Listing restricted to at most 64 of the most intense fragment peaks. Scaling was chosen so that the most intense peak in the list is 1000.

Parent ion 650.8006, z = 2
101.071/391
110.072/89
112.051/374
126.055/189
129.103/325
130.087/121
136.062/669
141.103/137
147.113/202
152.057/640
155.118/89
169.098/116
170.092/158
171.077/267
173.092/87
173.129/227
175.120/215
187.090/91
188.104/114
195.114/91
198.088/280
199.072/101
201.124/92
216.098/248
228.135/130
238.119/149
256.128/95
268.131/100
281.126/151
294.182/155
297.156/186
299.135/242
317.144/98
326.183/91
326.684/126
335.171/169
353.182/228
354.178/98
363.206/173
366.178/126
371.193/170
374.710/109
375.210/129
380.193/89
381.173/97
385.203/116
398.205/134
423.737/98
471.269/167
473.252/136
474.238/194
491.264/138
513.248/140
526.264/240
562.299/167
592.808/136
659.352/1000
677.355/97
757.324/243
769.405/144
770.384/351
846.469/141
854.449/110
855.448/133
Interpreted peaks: {"a1+": 101.071, "y1-H2O+": 129.103, "y1-NH3+": 130.087, "y1+": 147.113, "a2+": 188.104, "b2-H2O+": 198.088, "b2-NH3+": 199.072, "b2+": 216.098, "y2+": 294.182, "int. QPA": 297.156, "b3-H2O+": 299.135, "b3+": 317.144, "y3-H3PO4+": 363.206, "b4-H2O+": 398.205, "y4-H3PO4+": 491.264, "b5-H2O+": 526.264, "y5-H3PO4+": 562.299, "y6-H3PO4+": 659.352, "y6+": 757.324}
Shortlist:
1) QSTVQPAQS(+79.97)FK, probability 99%
Mods: phosphorylation on S9
Formula: C53H86N15O21P
Precursor mass error: +0.5 ppm
Intensity explained: 38%
Cleavages seen: 5 of 10
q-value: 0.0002
From protein: ADF-H domain-containing protein (NCU00432, U9W3H7)
Position in protein: 1002-1012
Taxon: Neurospora crassa
Residues whose order the peaks leave open: Q1-S2, V4-Q5, P6-S9

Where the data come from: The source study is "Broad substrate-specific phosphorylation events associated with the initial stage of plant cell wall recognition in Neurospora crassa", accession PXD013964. The sample comes from Neurospora crassa. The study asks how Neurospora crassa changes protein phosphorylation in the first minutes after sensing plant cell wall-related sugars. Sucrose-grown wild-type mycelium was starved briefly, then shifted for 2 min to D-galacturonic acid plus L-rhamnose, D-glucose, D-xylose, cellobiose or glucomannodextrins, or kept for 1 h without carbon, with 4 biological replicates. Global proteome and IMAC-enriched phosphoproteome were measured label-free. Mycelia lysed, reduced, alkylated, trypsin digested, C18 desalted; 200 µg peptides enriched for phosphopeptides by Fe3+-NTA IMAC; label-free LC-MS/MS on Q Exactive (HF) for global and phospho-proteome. Recorded for this sample: strain: FGSC 2489; genotype: wild type; medium: Vogel's salts, pre-grown on 2% sucrose; treatment: D-xylose; dose: 2 mM; time: 2 minute; extract: IMAC phosphopeptide enrichment. Cleaved with trypsin.